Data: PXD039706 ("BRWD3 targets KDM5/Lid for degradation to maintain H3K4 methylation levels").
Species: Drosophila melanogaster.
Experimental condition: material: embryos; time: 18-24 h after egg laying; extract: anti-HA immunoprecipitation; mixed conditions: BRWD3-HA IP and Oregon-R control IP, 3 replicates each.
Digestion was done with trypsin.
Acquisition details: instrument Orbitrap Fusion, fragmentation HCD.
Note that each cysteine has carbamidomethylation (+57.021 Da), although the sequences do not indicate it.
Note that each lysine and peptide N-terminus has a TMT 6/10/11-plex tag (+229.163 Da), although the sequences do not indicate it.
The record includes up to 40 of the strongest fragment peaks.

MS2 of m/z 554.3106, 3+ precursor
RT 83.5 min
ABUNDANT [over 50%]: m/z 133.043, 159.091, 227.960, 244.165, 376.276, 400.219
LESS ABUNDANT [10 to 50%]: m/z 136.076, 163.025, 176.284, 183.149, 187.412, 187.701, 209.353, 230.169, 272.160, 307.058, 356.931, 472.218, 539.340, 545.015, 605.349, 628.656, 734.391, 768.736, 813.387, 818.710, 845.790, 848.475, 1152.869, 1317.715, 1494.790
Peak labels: 376.276 [y1+], 539.340 [y2+], 605.349 [b3+], 734.391 [b4+], 136.076 [imm. Y], 230.169 [whole tag]
Sequence: LFDELTSSYK
How sure: 90%
PTMs: only the fixed ones
Theoretical neutral mass: 1659.9125 Da
Precursor mass error: -1.5 ppm
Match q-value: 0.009
From protein: Widerborst, isoform H (wdb, A0A6F7R657)
Location: 601-610
Organism: Drosophila melanogaster
Measured neutral mass: 1659.910 Da
Order taken from the database: L1-D3, L5-S8